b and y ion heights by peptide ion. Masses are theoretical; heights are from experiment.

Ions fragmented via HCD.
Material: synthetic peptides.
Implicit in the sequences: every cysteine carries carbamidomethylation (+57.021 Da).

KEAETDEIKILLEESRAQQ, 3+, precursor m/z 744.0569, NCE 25
147.076/388 y(1); 458.225/73 b(4); 502.273/80 y(4);
522.764/60 b(9)++; 579.306/419 b(10)++; 589.305/139 y(5);
635.848/480 b(11)++; 657.872/68 y(11)++; 674.299/45 b(6);
692.390/292 b(12)++; 714.414/96 y(12)++; 718.348/249 y(6);
756.911/127 b(13)++; 803.342/97 b(7); 821.433/93 b(14)++;
847.390/458 y(7); 864.949/74 b(15)++; 916.426/260 b(8);
942.999/90 b(16)++; 960.474/417 y(8); 987.013/330 y(17)++;
1042.547/463 b(18)++; 1044.521/74 b(9); 1051.534/1000 y(18)++;
1073.559/333 y(9); 1186.643/90 y(10)

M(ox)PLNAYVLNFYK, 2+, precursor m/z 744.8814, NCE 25
147.113/175 y(1); 245.095/407 b(2); 310.176/341 y(2);
358.180/650 b(3); 472.222/119 b(4); 543.260/182 b(5);
671.364/169 y(11)++; 684.372/477 y(5); 783.440/417 y(6);
805.391/129 b(7); 946.503/754 y(7); 1017.540/420 y(8);
1131.583/1000 y(9); 1244.667/407 y(10)

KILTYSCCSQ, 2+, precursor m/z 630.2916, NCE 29
147.076/1000 y(1); 234.108/174 y(2); 242.186/54 b(2);
355.270/70 b(3); 394.139/49 y(3); 456.318/35 b(4);
554.170/36 y(4); 619.381/38 b(5); 641.202/37 y(5);
706.413/33 b(6); 866.444/42 b(7); 905.313/34 y(7);
1026.475/34 b(8)